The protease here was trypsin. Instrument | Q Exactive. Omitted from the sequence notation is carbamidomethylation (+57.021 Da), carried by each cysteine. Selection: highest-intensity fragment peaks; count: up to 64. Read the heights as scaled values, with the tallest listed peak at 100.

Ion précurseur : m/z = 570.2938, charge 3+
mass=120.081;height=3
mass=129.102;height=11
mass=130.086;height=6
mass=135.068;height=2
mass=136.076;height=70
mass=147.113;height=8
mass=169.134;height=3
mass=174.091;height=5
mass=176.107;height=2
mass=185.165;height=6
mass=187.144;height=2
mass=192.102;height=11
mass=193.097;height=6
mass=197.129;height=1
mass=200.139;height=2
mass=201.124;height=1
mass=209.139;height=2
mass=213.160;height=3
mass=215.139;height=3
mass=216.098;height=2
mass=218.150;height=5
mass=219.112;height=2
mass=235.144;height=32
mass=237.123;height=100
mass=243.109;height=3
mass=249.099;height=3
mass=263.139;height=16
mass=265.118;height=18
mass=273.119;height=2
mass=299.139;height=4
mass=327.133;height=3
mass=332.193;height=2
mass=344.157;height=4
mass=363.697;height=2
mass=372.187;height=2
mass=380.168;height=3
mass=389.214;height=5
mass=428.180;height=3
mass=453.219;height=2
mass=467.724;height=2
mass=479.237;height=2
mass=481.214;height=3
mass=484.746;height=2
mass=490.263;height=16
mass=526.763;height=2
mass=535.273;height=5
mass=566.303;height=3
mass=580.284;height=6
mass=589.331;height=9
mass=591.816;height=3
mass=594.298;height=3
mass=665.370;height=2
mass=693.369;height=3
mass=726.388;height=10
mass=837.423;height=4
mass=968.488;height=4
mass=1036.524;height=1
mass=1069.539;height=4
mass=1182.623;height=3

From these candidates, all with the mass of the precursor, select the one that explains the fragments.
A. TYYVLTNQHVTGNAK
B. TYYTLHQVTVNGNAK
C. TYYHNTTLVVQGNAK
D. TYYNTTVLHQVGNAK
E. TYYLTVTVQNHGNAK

Candidate A. Ion matches (b and y): 16 for A, 6 for B, 6 for C, 6 for D and 9 for E.

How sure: firm, 99%
Fragment assignments: 129.10 y1-H2O; 130.09 y1-NH3; 136.08 immonium Y; 147.11 y1; 185.17 VL-CO internal; 187.14 LT-CO internal; 197.13 LT-H2O internal; 200.14 y2-H2O; 201.12 y2-NH3; 213.16 VL internal; 215.14 LT internal; 216.10 TN internal; 218.15 y2; 235.14 YV-CO internal; 237.12 a2; 243.11 NQ internal; 263.14 YV internal; 265.12 b2; 273.12 TGN internal; 299.14 YY-CO internal; 327.13 YY internal; 332.19 y3; 344.16 TNQ internal; 363.70 y7++; 372.19 y4-NH3; 380.17 NQH internal; 389.21 y4; 428.18 b3; 479.24 NQHV internal; 481.21 TNQH internal; 484.75 y9++; 490.26 y5; 526.76 y10-NH3++; 535.27 y10++; 589.33 y6; 591.82 y11++; 726.39 y7; 968.49 y9; 1069.54 y10; 1182.62 y11